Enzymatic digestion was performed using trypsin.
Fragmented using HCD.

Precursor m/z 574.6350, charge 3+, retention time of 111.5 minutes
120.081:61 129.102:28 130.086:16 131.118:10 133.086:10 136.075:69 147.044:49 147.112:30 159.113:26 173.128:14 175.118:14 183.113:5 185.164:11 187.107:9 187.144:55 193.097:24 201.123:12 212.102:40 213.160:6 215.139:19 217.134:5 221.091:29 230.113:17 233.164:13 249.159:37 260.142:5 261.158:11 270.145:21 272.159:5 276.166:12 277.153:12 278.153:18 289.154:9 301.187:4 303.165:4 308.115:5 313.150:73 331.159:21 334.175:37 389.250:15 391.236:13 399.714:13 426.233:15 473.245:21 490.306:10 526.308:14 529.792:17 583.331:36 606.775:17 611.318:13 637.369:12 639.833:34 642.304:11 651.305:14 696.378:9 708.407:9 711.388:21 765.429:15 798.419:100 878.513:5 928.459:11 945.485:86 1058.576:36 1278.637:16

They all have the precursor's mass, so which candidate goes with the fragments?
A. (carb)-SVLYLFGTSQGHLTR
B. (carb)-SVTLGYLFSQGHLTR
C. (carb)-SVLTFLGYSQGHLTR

Answer B: (carb)-SVTLGYLFSQGHLTR. Counting the matched b and y ions gives 9 for A, 18 for B and 11 for C.

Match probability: 99%
Peak labels: y1+ = 175.118, y2+ = 276.166, y3+ = 389.250, y4+ = 526.308, y5+ = 583.331, y6+ = 711.388, y7+ = 798.419, y7++ = 399.714, y8+ = 945.485, y8++ = 473.245, y9+ = 1058.576, y9++ = 529.792, y10++ = 611.318, y11+ = 1278.637, y11++ = 639.833, y12++ = 696.378, b2+ = 230.113, b3+ = 331.159, y8-NH3+ = 928.459, b2-H2O+ = 212.102, b3-H2O+ = 313.150, b4-H2O+ = 426.233, a3+ = 303.165, internal VT-CO = 173.128, internal VT-H2O = 183.113, internal TL-CO = 187.144, internal GY-CO = 193.097, internal VT = 201.123, internal TL = 215.139, internal GY = 221.091, internal LF-CO = 233.164, internal YL-CO = 249.159, internal LF = 261.158, internal TLG = 272.159, internal YL = 277.153, internal LGY = 334.175, imm. F = 120.081, imm. Y = 136.075